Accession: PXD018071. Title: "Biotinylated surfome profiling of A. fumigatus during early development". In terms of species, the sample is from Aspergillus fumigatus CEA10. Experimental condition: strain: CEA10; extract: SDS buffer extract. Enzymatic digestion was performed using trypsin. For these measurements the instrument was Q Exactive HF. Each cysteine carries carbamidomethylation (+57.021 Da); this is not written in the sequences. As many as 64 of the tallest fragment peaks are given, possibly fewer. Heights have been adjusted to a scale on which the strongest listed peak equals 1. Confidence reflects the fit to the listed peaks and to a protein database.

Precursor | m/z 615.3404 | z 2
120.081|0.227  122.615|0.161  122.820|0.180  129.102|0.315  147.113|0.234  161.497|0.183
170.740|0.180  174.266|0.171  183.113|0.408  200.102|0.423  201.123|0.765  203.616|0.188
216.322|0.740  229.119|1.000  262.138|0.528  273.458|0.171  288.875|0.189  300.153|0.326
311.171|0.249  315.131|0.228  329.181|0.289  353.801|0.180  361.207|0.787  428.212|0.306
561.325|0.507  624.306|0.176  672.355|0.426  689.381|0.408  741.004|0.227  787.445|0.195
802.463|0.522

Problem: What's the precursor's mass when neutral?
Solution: Computed: 1228.666 Da. Method: (m/z − 1.00728) × 2.

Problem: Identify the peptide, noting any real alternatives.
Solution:
#1 LDAQLQSIVDK - 0.99

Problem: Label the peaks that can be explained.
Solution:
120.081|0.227 [?]  122.615|0.161 [?]  122.820|0.180 [?]  129.102|0.315 [y1-H2O]  147.113|0.234 [y1]  161.497|0.183 [?]
170.740|0.180 [?]  174.266|0.171 [?]  183.113|0.408 [?]  200.102|0.423 [int. AQ]  201.123|0.765 [a2]  203.616|0.188 [?]
216.322|0.740 [?]  229.119|1.000 [b2]  262.138|0.528 [y2]  273.458|0.171 [?]  288.875|0.189 [?]  300.153|0.326 [b3]
311.171|0.249 [int. LQS-H2O]  315.131|0.228 [int. DAQ]  329.181|0.289 [int. LQS]  353.801|0.180 [?]  361.207|0.787 [y3]  428.212|0.306 [b4]
561.325|0.507 [y5]  624.306|0.176 [?]  672.355|0.426 [y6-NH3]  689.381|0.408 [y6]  741.004|0.227 [?]  787.445|0.195 [?]
802.463|0.522 [y7]

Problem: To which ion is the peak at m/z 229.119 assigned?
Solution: For m/z 229.119, the assignment is b2: the first 2 residues (LD), charge 1+.

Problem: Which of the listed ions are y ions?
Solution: y1, y2, y3, y5, y6 and y7.

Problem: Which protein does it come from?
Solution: Acetyl-CoA carboxylase (CUT6, A0A9P8NP38), residues 851 to 861.

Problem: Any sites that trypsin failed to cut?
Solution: The peptide contains none.